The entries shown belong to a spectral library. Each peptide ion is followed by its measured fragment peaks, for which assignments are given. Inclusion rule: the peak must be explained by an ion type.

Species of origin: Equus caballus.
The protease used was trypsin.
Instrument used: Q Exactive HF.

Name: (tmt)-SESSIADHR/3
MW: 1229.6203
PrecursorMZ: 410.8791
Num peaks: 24
110.072 56 imm H
156.592 5 y2^2+
158.092 4 y1-NH3
175.119 35 y1
214.106 3 y3^2+
230.170 43 cleaved tag
249.625 4 y4^2+
253.093 3 int(DH)
289.207 3 a1
294.166 6 y2-H2O
295.151 8 y2-NH3
312.177 100 y2
317.202 11 b1
418.249 8 a2
427.205 8 y3
446.244 27 b2
498.241 28 y4
505.281 8 a3
515.266 15 b3-H2O
533.276 31 b3
592.313 25 a4
602.297 19 b4-H2O
611.325 5 y5
620.308 39 b4
Probability correct: 0.99

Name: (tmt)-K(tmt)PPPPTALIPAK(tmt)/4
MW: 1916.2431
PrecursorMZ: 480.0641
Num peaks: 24
141.102 8 int(PA-CO)
169.097 3 int(PA)
230.170 67 cleaved tag
272.686 31 y3^2+
294.217 14 b1^2+
342.744 17 b2^2+
367.197 5 int(PPTA)
376.275 47 y1
391.270 8 b3^2+
439.796 7 b4^2+
447.312 48 y2
464.250 3 int(PPPTA)
490.265 4 int(PPPPT)
529.842 34 b6-H2O^2+
538.847 63 b6^2+
544.365 100 y3
559.433 8 a1
561.303 10 int(PPPPTA)
565.360 21 b7-H2O^2+
574.365 74 b7^2+
587.428 44 b1
630.907 6 b8^2+
684.480 4 b2
1147.728 4 b7
Probability correct: 0.99

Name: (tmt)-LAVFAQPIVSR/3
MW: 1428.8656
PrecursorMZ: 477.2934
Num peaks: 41
112.087 1 imm R-NH3
120.081 83 imm F
158.092 5 y1-NH3
175.119 20 y1
183.149 24 int(PI-CO)
185.165 3 int(IV-CO)
187.107 3 int(VS)
191.118 6 int(FA-CO)
200.103 6 int(AQ)
211.144 21 int(PI)
213.160 1 int(IV)
219.113 3 int(FA)
230.170 9 cleaved tag
245.124 10 y2-NH3
262.151 8 y2
286.182 7 y5^2+
310.212 7 int(PIV)
315.259 6 a1
341.205 5 y6-H2O^2+
343.209 2 y3-H2O
343.254 16 b1
344.192 7 y3-NH3
361.219 23 y3
386.296 5 a2
397.244 2 int(PIVS)
414.291 53 b2
474.303 18 y4
485.365 11 a3
513.360 96 b3
553.345 5 y5-H2O
554.329 4 y5-NH3
571.356 100 y5
632.433 9 a4
660.428 69 b4
682.388 13 y6-NH3
699.414 4 y6
703.472 3 a5
731.465 18 b5
753.424 4 y7-NH3
770.451 4 y7
859.524 3 b6
Probability correct: 0.99